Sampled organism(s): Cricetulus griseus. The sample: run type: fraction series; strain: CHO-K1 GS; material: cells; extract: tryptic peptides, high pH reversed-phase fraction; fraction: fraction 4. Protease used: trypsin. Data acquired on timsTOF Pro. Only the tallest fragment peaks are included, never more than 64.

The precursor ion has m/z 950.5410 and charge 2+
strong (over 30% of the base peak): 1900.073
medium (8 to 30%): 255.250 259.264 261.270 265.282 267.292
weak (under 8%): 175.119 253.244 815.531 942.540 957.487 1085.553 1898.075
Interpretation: (tmtpro)-AILNVGAPAAGMNAAVR (confidence 0.60)
Interpreted peaks: 175.119 (y1), 815.531 (b5), 957.487 (y10), 1085.553 (y12), 1900.073 (p)